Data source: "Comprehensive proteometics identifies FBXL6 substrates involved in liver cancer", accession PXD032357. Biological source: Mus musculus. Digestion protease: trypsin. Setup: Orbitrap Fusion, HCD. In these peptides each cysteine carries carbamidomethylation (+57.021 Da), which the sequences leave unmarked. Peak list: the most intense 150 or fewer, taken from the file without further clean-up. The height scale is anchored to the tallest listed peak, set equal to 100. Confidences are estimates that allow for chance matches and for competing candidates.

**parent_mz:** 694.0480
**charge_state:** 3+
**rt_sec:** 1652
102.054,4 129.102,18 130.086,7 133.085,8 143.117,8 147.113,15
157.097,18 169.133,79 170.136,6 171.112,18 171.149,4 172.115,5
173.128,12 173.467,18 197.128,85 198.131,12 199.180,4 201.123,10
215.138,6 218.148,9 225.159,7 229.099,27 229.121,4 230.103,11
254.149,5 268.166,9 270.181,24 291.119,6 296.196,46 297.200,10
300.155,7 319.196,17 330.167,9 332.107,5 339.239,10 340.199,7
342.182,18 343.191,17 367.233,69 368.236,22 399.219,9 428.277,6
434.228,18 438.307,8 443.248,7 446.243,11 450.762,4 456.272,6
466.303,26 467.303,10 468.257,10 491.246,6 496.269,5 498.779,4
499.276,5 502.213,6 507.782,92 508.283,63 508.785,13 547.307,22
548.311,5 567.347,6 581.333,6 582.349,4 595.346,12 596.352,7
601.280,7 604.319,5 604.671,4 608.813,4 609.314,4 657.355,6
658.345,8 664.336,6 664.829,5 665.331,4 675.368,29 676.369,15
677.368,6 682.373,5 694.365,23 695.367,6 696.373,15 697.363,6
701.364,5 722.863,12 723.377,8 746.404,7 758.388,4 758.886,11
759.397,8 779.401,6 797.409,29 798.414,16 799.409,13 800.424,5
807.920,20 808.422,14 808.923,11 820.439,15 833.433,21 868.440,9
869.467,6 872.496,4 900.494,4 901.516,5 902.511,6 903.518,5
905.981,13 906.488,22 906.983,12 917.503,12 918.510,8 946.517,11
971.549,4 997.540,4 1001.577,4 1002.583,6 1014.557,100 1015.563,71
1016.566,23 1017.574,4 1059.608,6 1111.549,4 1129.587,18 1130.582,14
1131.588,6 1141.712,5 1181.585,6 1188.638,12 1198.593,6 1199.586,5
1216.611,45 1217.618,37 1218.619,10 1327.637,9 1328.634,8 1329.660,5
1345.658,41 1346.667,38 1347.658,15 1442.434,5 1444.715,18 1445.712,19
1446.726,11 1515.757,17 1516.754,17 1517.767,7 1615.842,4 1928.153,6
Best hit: VGIPVVAVESDPK[+114.0429]QLDTAK (99%)
Calculated mass: 2079.1212 Da
Mass error: +0.5 ppm
Protein: Peroxisomal bifunctional enzyme (Ehhadh, Q9DBM2)
Location: 317-335
Taxon: Mus musculus
Precursor neutral mass: 2079.122 Da
Order not fixed by the main ion series: V1-G2
Explained peaks: 1014.56: y8; 507.78: y8^2; 197.13: PV internal; 169.13: PV-CO internal; 1015.56: y8 M+1; 367.23: b4; 508.28: y8^2 M+1; 296.20: PVV internal; 1216.61: y10; 1345.66: y11; 1346.67: y11 M+1; 1217.62: y10 M+1; 797.41: PK[+114.0429]QLDT internal; 675.37: y6; 466.30: b5; 270.18: b3; 1016.57: y8 M+2; 906.49: y16^2 M+1; 368.24: b4 M+1; 547.31: y5; 807.92: y14^2; 1445.71: y12 M+1; 157.10: b2; 171.11: GI internal; 434.23: y4; 1129.59: y9; 1444.72: y12; 129.10: a2; 319.20: y3; 1515.76: y13; 1516.75: y13 M+1; 798.41: PK[+114.0429]QLDT internal M+1; 147.11: y1; 676.37: y6 M+1; 1347.66: y11 M+2; 808.42: y14^2 M+1; 1130.58: y9 M+1; 508.79: y8^2 M+2; 905.98: y16^2; 595.35: PVVAVE internal; 906.98: y16^2 M+2; 722.86: y12^2; 917.50: y7; 198.13: PV internal M+1; 1446.73: y12 M+2; 808.92: y14^2 M+2; 297.20: PVV internal M+1; 467.30: b5 M+1; 468.26: PK[+114.0429]Q internal; 201.12: y2-NH3; 339.24: a4; 1218.62: y10 M+2; 330.17: LDT internal; 268.17: GIP internal; 218.15: y2; 1327.64: y11-H2O; 658.35: y6-NH3; 438.31: a5; 918.51: y7 M+1; 1328.63: y11-H2O M+1; 143.12: GI-CO internal; 1517.77: y13 M+2; 340.20: PK[+114.0429] internal; 130.09: y1-NH3; 596.35: PVVAVE internal M+1; 300.16: AVE internal; 170.14: PV-CO internal M+1; 1131.59: y9 M+2; 657.36: y6-H2O; 1198.59: y10-H2O; 677.37: y6 M+2; 604.32: y16^3; 332.11: ESD internal; 1199.59: y10-H2O M+1; 172.12: GI internal M+1; 548.31: y5 M+1; 758.39: y13^2; 1017.57: y8 M+3; 102.05: immonium E; 608.81: y10^2; 997.54: y8-NH3; 609.31: y10^2 M+1; 498.78: y8-H2O^2